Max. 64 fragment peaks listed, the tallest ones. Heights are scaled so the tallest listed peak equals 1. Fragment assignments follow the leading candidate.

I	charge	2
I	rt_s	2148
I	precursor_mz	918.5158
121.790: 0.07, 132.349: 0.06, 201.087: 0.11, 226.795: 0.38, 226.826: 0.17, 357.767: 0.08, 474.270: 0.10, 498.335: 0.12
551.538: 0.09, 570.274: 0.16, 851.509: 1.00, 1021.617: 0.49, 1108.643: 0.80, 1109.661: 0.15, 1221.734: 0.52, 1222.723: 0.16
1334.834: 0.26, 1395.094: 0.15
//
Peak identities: 498.335: y4; 851.509: y7 +PQQ; 1021.617: y9 +GL; 1108.643: y10 +S; 1221.734: y11 +L; 1334.834: y12 +L; 201.087: b2 +AE
First choice: AETEALLSGLPQQPLLR (90%)
PTMs: none
Formula: C81H138N22O26
Calculated monoisotopic mass: 1835.0153 Da
Error: +1.0 ppm
Share of listed intensity explained: 68%
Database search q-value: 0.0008
Observed mass: 1835.017 Da
Stretches of unproven order: A1-E2, T3-A5, G9-L10, P11-Q13, P14-R17

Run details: The digestion used trypsin. Instrument of acquisition: Orbitrap Exploris 240.